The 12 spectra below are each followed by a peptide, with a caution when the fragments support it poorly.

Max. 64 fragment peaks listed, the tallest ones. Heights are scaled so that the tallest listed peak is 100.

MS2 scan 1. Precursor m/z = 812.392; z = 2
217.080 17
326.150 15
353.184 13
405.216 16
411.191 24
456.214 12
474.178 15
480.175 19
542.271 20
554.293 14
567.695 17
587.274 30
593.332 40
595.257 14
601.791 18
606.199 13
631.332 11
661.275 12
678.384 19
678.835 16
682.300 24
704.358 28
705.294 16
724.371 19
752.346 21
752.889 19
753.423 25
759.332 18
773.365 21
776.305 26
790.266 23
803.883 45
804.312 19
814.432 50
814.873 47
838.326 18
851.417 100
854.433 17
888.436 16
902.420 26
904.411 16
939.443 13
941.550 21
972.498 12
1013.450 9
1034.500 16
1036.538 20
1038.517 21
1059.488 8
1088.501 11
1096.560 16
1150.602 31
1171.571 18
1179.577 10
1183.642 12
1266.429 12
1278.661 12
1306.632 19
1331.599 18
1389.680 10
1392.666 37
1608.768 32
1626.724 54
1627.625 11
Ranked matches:
  SEEQLK[+58.0055]EEGIEFK (0.75)
Ions assigned: 593.33 -> y5, 851.42 -> y7, 1150.60 -> y9, 1278.66 -> y10, 704.36 -> y11++, 217.08 -> b2, 474.18 -> b4, 587.27 -> b5, 773.37 -> b6, 902.42 -> b7, 405.22 -> y3-H2O, 631.33 -> y10-NH3++, 1389.68 -> y11-H2O, 1013.45 -> b8-H2O, 803.88 -> precursor-NH3++

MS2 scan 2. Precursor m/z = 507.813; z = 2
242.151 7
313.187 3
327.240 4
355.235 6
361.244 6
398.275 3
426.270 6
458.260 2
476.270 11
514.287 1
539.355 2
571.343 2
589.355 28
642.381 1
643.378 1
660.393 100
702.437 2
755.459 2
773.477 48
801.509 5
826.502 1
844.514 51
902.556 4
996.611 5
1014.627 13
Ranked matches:
  GLAIALDK[+86.0368]K (0.90)
Calculated mass: 1013.6121 Da; Backbone bonds with an ion: 6 of 8; Species: Mus musculus
Ions assigned: 361.24 -> y2, 476.27 -> y3, 589.36 -> y4, 660.39 -> y5, 773.48 -> y6, 844.51 -> y7, 242.15 -> b3, 355.24 -> b4, 426.27 -> b5, 539.36 -> b6, 458.26 -> y3-H2O, 571.34 -> y4-H2O, 642.38 -> y5-H2O, 755.46 -> y6-H2O, 826.50 -> y7-H2O, 327.24 -> a4, 398.28 -> a5, 514.29 -> int. ALDK[+86.0368]

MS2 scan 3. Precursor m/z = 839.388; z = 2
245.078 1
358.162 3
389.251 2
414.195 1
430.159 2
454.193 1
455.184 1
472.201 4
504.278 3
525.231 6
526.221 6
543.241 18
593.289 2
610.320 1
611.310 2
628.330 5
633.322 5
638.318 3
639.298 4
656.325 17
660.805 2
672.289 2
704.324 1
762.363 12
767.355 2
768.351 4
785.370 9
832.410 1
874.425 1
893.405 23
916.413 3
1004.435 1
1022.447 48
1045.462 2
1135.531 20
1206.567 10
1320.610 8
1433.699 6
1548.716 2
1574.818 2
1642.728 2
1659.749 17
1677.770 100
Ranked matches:
  EDINAIEMEEDK[+86.0368]R (0.90)
Calculated mass: 1676.7563 Da; Backbone bonds with an ion: 11 of 12; Species: Mus musculus
Ions assigned: 389.25 -> y2, 504.28 -> y3, 633.32 -> y4, 762.36 -> y5, 893.41 -> y6, 1022.45 -> y7, 1135.53 -> y8, 1206.57 -> y9, 1320.61 -> y10, 660.81 -> y10++, 1433.70 -> y11, 1548.72 -> y12, 245.08 -> b2, 358.16 -> b3, 472.20 -> b4, 543.24 -> b5, 656.33 -> b6, 785.37 -> b7, 916.41 -> b8, 1045.46 -> b9, 1004.44 -> y7-H2O, 454.19 -> b4-H2O, 525.23 -> b5-H2O, 638.32 -> b6-H2O, 639.30 -> b6-NH3, 767.36 -> b7-H2O, 628.33 -> a6, 1677.77 -> precursor

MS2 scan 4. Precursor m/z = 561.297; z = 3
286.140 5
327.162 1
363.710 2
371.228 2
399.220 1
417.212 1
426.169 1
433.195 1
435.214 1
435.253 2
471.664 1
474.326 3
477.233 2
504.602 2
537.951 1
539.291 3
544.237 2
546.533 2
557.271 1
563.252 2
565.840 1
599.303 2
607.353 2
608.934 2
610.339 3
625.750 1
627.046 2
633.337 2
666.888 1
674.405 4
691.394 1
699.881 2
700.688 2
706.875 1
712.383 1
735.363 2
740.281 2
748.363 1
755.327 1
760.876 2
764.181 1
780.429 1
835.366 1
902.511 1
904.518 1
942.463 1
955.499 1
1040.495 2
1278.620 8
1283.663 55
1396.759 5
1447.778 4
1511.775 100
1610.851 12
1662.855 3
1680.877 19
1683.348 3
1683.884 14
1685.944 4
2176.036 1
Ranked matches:
  AVDIPHM[+15.9949]DIEALK[+86.0368]K (0.85)
  AVDIPHM[+15.9949]DIEALKK[+86.0368] (0.05)
Too few site-determining ions to place the modification firmly.
Calculated mass: 1680.8757 Da; Backbone bonds with an ion: 8 of 13; Species: Mus musculus
Ions assigned for the first candidate: 474.33 -> y3, 674.41 -> y5, 902.51 -> y7, 1283.66 -> y10, 1396.76 -> y11, 1511.78 -> y12, 1610.85 -> y13, 286.14 -> b3, 399.22 -> b4, 633.34 -> b6, 1447.78 -> y12-CH4SO, 371.23 -> a4

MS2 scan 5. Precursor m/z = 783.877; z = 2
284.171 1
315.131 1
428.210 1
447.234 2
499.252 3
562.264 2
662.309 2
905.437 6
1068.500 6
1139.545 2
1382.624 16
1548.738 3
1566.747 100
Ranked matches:
  AINEAYK[+86.0368]EDYHK (0.85)
Calculated mass: 1565.7362 Da; Backbone bonds with an ion: 7 of 11
Ions assigned: 284.17 -> y2, 447.23 -> y3, 562.26 -> y4, 905.44 -> y6, 1068.50 -> y7, 1139.55 -> y8, 1382.62 -> y10, 428.21 -> b4, 499.25 -> b5, 662.31 -> b6, 1566.75 -> precursor, 315.13 -> int. NEA

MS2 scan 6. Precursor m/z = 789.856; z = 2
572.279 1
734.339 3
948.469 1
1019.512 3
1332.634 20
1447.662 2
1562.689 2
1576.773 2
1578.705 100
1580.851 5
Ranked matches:
  MDPTDAK[+86.0368]YHMQR (0.40)
Ions assigned: 734.34 -> y5, 948.47 -> y6, 1019.51 -> y7, 1332.63 -> y10, 1447.66 -> y11, 1578.71 -> precursor

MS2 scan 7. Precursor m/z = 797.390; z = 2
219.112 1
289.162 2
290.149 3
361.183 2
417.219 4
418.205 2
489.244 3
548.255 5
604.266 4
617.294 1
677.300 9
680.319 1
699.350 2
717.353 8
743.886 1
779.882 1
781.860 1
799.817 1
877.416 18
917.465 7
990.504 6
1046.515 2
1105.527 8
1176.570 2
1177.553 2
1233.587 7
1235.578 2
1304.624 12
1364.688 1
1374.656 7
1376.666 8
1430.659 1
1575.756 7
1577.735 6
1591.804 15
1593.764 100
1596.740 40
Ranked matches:
  AFAAGADIK[+72.0211]EMQNR (0.90)
Calculated mass: 1592.7617 Da; Backbone bonds with an ion: 11 of 13
Ions assigned: 289.16 -> y2, 417.22 -> y3, 548.26 -> y4, 677.30 -> y5, 877.42 -> y6, 990.50 -> y7, 1105.53 -> y8, 1176.57 -> y9, 1233.59 -> y10, 617.29 -> y10++, 1304.62 -> y11, 219.11 -> b2, 290.15 -> b3, 361.18 -> b4, 418.21 -> b5, 489.24 -> b6, 604.27 -> b7, 717.35 -> b8, 917.47 -> b9, 1046.52 -> b10, 1177.55 -> b11, 699.35 -> b8-H2O, 1593.76 -> precursor

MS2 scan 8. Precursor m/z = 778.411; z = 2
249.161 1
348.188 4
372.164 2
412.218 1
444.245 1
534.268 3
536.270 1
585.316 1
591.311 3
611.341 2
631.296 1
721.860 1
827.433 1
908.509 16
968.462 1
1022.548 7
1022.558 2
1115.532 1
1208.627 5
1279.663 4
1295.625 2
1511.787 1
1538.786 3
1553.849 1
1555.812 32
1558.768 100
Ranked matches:
  LYAWNPK[+72.0211]STYIK (0.75)
Ions assigned: 611.34 -> y5, 908.51 -> y7, 1022.55 -> y8, 1208.63 -> y9, 1279.66 -> y10, 721.86 -> y11++, 348.19 -> b3, 534.27 -> b4, 631.30 -> b5-NH3, 1115.53 -> b9-H2O, 249.16 -> a2, 1555.81 -> precursor, 372.16 -> int. AWN, 412.22 -> int. NPK[+72.0211]

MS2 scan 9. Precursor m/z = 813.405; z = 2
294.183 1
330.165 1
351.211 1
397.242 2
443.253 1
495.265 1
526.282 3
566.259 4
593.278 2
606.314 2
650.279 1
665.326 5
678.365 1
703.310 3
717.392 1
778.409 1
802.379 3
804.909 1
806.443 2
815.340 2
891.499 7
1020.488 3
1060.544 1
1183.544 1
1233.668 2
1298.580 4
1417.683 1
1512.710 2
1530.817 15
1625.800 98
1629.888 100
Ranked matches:
  LK[+86.0368]DYAFVHFEDR (0.40)
Ions assigned: 566.26 -> y4, 703.31 -> y5, 802.38 -> y6, 1020.49 -> y8, 1183.54 -> y9, 1298.58 -> y10, 1512.71 -> y11, 443.25 -> b3, 606.31 -> b4, 1060.54 -> b8, 1625.80 -> precursor

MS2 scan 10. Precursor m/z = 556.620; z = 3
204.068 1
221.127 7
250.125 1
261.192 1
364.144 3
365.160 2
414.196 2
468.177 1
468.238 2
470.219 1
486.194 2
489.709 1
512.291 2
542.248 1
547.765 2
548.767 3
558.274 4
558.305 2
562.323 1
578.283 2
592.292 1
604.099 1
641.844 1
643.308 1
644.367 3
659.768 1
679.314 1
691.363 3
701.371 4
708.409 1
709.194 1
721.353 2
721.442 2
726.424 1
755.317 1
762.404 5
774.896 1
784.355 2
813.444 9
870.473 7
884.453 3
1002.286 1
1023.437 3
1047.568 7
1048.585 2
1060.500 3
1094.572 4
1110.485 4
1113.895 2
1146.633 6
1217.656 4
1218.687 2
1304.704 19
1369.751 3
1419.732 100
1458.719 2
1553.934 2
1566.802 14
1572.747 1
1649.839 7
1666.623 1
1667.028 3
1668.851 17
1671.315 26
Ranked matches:
  TFDSAVAK[+86.0368]ALEHHR (0.85)
Calculated mass: 1666.8427 Da; Backbone bonds with an ion: 8 of 13; Species: Mus musculus
Ions assigned: 578.28 -> y4, 691.36 -> y5, 762.40 -> y6, 1047.57 -> y8, 1146.63 -> y9, 1304.70 -> y11, 1419.73 -> y12, 1566.80 -> y13, 364.14 -> b3, 701.37 -> y12-H2O++, 774.90 -> y13-H2O++, 221.13 -> a2

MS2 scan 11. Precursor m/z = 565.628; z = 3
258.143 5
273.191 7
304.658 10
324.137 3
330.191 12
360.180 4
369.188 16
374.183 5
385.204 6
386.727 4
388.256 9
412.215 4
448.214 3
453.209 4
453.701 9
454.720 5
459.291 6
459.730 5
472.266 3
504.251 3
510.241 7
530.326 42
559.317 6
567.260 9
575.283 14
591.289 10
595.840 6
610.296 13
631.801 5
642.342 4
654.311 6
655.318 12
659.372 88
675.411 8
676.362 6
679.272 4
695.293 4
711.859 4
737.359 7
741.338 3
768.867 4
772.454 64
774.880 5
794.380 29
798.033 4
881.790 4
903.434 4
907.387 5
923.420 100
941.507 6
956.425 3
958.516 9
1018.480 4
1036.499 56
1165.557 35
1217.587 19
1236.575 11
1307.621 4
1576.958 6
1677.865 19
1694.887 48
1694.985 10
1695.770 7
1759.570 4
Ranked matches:
  DAHAK[+86.0368]QGELEAALQK (0.85)
Calculated mass: 1693.8635 Da; Backbone bonds with an ion: 8 of 14; Species: Mus musculus
Ions assigned: 388.26 -> y3, 459.29 -> y4, 530.33 -> y5, 659.37 -> y6, 330.19 -> y6++, 772.45 -> y7, 386.73 -> y7++, 958.52 -> y9, 737.36 -> b6, 369.19 -> b6++, 794.38 -> b7, 923.42 -> b8, 1036.50 -> b9, 1165.56 -> b10, 1236.58 -> b11, 1307.62 -> b12, 654.31 -> b12++, 774.88 -> b14++, 258.14 -> y2-NH3, 642.34 -> y6-NH3, 941.51 -> y9-NH3, 591.29 -> b5-H2O, 360.18 -> b6-H2O++, 453.21 -> b8-H2O++, 453.70 -> b8-NH3++, 1018.48 -> b9-H2O, 510.24 -> b9-NH3++, 385.20 -> int. LEAA

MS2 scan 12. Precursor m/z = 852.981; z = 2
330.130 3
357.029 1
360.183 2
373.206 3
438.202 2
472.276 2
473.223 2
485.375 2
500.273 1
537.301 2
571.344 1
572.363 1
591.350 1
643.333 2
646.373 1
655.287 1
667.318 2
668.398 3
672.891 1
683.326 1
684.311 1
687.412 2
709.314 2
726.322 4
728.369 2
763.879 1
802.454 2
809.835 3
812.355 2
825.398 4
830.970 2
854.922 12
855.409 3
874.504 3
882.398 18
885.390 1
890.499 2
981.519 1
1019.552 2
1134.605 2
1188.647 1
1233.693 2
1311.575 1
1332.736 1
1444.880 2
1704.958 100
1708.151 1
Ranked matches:
  TGK[+86.0368]VTLEYRPVIDK (0.40)
Ions assigned: 571.34 -> y5, 890.50 -> y7, 1019.55 -> y8, 1233.69 -> y10, 1332.74 -> y11, 802.45 -> y13++, 373.21 -> b3, 472.28 -> b4, 1134.61 -> b9, 668.40 -> b6-H2O, 1704.96 -> precursor

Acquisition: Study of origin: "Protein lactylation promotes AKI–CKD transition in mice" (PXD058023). The sample under study is from Mus musculus. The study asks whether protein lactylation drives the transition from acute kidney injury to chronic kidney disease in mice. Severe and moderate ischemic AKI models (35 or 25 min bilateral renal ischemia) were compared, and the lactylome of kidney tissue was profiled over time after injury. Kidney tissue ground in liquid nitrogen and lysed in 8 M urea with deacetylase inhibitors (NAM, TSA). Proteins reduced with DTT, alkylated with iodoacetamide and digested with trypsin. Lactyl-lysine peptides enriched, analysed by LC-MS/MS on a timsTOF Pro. The proteins underwent trypsin digestion. The instrument used was timsTOF Pro. Where isotope peaks gave a fragment's charge, it was converted to its singly charged m/z.